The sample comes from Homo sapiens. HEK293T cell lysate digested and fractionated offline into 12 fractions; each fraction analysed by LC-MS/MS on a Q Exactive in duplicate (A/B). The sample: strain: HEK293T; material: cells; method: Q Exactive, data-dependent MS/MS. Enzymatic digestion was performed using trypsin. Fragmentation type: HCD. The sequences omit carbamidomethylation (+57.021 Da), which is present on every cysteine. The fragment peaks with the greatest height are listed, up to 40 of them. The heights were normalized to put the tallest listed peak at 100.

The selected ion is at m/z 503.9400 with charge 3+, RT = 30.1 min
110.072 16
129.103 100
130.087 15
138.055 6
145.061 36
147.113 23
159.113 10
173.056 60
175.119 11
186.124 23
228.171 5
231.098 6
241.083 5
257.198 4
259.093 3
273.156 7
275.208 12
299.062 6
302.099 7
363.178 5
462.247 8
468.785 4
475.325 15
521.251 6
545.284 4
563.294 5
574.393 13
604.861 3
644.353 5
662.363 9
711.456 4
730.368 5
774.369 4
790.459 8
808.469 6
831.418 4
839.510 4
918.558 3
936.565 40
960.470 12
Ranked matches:
1. [Carbamyl]-EESGKPGAHVTVKK [99%]
Modifications: carbamylation on the N-terminus
Chemical formula: C64H108N20O22
Theoretical neutral mass: 1508.7947 Da
Mass error: +2.3 ppm
Protein: Heterogeneous nuclear ribonucleoproteins A2/B1 (HNRNPA2B1, P22626)
Location: 100-113
Observed mass: 1508.798 Da
Assigned peaks: Imm-H = 110.072; y_1-H2O = 129.103; y_1-NH3 = 130.087; a_1 = 145.061; y_1 = 147.113; b_1 = 173.056; internal GK = 186.124; internal VK = 228.171; y_2-H2O = 257.198; internal SGK = 273.156; y_2 = 275.208; b_2 = 302.099; internal PGAH = 363.178; internal PGAHV = 462.247; y_9 2+ = 468.785; y_4 = 475.325; internal PGAHVT = 563.294; y_5 = 574.393; y_12 2+ = 604.861; y_6 = 711.456; y_8 = 839.510; y_9-H2O = 918.558; y_9 = 936.565